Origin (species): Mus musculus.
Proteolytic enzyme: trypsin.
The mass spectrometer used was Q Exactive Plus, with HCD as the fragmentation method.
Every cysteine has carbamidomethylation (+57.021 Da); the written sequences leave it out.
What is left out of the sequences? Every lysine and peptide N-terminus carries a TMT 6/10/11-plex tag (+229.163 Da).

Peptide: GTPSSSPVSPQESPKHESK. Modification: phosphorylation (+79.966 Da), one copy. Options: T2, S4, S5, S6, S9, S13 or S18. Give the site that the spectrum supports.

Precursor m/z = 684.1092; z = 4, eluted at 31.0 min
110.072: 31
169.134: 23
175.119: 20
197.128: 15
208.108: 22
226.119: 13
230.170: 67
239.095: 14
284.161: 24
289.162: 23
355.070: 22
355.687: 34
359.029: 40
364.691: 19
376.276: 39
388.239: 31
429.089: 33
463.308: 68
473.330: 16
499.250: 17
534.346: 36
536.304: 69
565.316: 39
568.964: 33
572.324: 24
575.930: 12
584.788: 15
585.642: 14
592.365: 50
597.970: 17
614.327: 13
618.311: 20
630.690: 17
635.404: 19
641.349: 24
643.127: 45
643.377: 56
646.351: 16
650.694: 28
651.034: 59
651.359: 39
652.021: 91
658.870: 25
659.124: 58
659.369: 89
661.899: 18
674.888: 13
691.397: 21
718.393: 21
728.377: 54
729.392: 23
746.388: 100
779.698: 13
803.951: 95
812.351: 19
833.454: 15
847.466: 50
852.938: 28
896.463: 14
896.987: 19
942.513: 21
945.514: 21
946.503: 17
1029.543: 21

The modification is on S13: GTPSSSPVSPQES[Phospho]PKHESK. The signal assigned to y10^3+ at 568.964, y10^2+ at 852.938 and b9 at 1029.543 is compatible with S13 and not with S9. A fit to y2 at 463.308 and y6^2+ at 592.365 is obtained with S13 and not with S18. The evidence from y10^3+ at 568.964, b6 at 746.388 and y10^2+ at 852.938 fits S13 and not S6.

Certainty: secure, 99%
Annotated peaks:
| m/z | ion |
|---|---|
| 376.276 | y1 |
| 463.308 | y2 |
| 592.365 | y6^2+ |
| 852.938 | y10^2+ |
| 568.964 | y10^3+ |
| 896.463 | y11^2+ |
| 597.970 | y11^3+ |
| 388.239 | b2 |
| 572.324 | b4 |
| 746.388 | b6 |
| 942.513 | b8 |
| 1029.543 | b9 |
| 691.397 | y8-H3PO4^2+ |
| 803.951 | y10-H3PO4^2+ |
| 847.466 | y11-H3PO4^2+ |
| 641.349 | b5-H2O |
| 728.377 | b6-H2O |
| 718.393 | a6 |
| 169.134 | internal PV-CO |
| 197.128 | internal PV |
| 226.119 | internal PQ |
| 284.161 | internal SPV |
| 110.072 | Imm-H |
| 230.170 | cleaved tag |